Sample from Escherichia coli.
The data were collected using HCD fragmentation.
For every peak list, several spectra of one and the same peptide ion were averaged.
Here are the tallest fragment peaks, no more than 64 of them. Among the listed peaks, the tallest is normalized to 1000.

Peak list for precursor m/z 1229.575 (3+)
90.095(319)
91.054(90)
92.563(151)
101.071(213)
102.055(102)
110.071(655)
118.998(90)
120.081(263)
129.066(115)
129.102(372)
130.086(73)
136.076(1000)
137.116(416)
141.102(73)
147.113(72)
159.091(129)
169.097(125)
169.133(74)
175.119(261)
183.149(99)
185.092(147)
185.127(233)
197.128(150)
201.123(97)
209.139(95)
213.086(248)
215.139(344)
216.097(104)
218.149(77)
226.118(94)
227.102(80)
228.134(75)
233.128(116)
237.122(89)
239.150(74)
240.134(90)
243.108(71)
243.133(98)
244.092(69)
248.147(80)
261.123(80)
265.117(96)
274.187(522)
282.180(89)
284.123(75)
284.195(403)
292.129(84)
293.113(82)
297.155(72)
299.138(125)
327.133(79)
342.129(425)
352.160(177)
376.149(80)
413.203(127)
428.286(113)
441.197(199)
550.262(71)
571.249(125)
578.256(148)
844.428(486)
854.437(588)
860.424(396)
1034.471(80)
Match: PDEVHVDPYLCTYYYEIN(deam)N(deam)QKPPFN(deam)DVRVR
Confidence: tentative
Matched peaks: 175.119 -> y1 +R, 274.187 -> y2 +V, 213.086 -> b2 +PD, 342.129 -> b3 +E, 441.197 -> b4 +V, 578.256 -> b5 +H, 185.092 -> a2, 413.203 -> a4, 550.262 -> a5, 352.160 -> int HVD, 376.149 -> int DPY, 101.071 -> imm Q, 102.055 -> imm E, 110.071 -> imm H, 120.081 -> imm F, 136.076 -> imm Y